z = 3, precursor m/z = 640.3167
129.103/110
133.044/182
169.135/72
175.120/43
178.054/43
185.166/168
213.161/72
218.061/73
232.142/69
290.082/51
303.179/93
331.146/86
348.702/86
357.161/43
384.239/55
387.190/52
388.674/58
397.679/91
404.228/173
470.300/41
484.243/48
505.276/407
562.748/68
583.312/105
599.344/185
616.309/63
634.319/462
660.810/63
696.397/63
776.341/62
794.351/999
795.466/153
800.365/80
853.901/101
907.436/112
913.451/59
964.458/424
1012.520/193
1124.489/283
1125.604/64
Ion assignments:
133.04 → C(cam) immonium
175.12 → y1
185.17 → a2
213.16 → b2
218.06 → int. C(+57.02)G
232.14 → y2
290.08 → int. C(+57.02)E
303.18 → y3
331.15 → int. C(+57.02)GL
348.70 → b6++
357.16 → int. PVC(+57.02)
387.19 → int. KEE
388.67 → y7-H2O++
397.68 → y7++
404.23 → y4
470.30 → b4
484.24 → int. KEEP
505.28 → y5
562.75 → y10++
599.34 → b5
616.31 → y6-H2O
634.32 → y6
660.81 → y12++
696.40 → b6
776.34 → y7-H2O
794.35 → y7
795.47 → b7
853.90 → y15++
907.44 → y8
964.46 → y9
1012.52 → b9
1124.49 → y10
1125.60 → b10
Likeliest peptide: LVKEEPVC(+57.02)GLC(+57.02)ETTAGR
Probability correct: 0.99
Modified residues: carbamidomethylation on C8 and carbamidomethylation on C11
Chemical formula: C79H135N23O28S2
Precursor error: -0.3 ppm
Explained intensity: 91%
Measured neutral mass: 1917.928 Da

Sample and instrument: Source species: Candidatus Kuenenia stuttgartensis. Cell extract of the anammox bacterium Kuenenia stuttgartiensis strain CSTR1 was separated by size exclusion chromatography into 0.5 mL fractions. Each fraction and the crude extract were analysed by shotgun proteomics to map protein elution profiles. Sample conditions: run type: fraction series; strain: CSTR1; material: cell extract; extract: size exclusion fraction F4 (0.5 mL); fraction: F4. Cleaved with trypsin. For these measurements the instrument was Orbitrap Fusion and fragmentation was done by HCD.